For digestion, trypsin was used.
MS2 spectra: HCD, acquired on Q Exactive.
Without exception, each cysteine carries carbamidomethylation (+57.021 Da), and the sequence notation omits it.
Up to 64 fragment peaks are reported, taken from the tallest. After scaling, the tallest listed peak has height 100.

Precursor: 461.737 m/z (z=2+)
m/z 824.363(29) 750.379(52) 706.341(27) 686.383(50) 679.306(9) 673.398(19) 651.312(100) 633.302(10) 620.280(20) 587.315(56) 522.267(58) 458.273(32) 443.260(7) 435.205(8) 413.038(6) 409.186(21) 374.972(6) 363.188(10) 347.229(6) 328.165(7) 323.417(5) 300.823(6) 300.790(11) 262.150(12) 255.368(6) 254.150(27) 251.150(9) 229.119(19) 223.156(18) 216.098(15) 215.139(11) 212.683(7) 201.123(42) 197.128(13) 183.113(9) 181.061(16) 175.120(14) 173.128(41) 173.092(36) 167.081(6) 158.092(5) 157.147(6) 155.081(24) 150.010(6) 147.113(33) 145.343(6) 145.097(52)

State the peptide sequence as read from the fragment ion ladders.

The precursor ion (m/z 461.737, charge 2+) has a neutral mass of 921.459 Da.

With water plus a proton (19.018) as the starting point, the y ladder from the C-terminus reads:
y1 175.120: +156.102 = R
y2 262.150: +87.030 = S
y3 409.186: +147.036 = M(+15.99)
y4 522.267: +113.081 = L/I
y5 651.312: +129.045 = E
y6 750.379: +99.067 = V
Last y ion to MH+: 172.09 = a gap that may be A + T (this step gives no order)

Sequence with mass gaps: {172.09}VELM(ox)SR. Each L may be isoleucine.

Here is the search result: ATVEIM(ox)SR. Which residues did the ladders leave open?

AT accounts for the 172.09 gap (calc. 172.085).
Peptide mass: 921.459 Da (calculated).

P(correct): 0.99
Annotated peaks:
a2	145.097
b2-H2O	155.081
y1-NH3	158.092
b2	173.092
int. TV-CO	173.128
y1	175.120
int. TV-H2O	183.113
int. TV	201.123
int. VE	229.119
b3-H2O	254.150
y2	262.150
y3	409.186
y4-CH4SO	458.273
y4	522.267
y5-CH4SO	587.315
y5-H2O	633.302
y5	651.312
y6-CH4SO	686.383
y6	750.379